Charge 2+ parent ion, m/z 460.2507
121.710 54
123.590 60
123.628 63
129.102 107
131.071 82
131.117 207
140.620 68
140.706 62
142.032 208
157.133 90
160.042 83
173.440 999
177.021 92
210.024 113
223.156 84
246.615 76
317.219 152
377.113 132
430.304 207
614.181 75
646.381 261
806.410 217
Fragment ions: {"646.38": "y6", "806.41": "y7", "430.30": "y4", "317.22": "y3", "377.11": "int C[Carbamidomethyl]TD", "129.10": "y1-H2O"}
Best hit: LC[Carbamidomethyl]TDIGLK
Confidence: almost certain, 99%
Chemical formula: C39H70N10O13S
Calculated monoisotopic mass: 918.4845 Da
Share of listed intensity explained: 31%
Bond coverage: 4 of 7
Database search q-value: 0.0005
Source protein: Intraflagellar transport protein 88 homolog (Ift88, Q61371)
Residues: 697-704
Observed mass: 918.487 Da
Stretches of unproven order: T3-D4, G6-K8

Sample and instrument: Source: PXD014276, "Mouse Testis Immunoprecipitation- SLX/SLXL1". Organism: Mus musculus. Immunoprecipitation of SLX/SLXL1 from mouse testis lysate followed by mass spectrometry. Testes from wild type, Slx knockout, Slxl1 knockout and double knockout males were compared to identify interacting proteins. Sample conditions: material: testis lysate; treatment: SLX/SLXL1 antibody immunoprecipitation. Peptides were generated by digestion with trypsin. Ion dissociation was performed by HCD.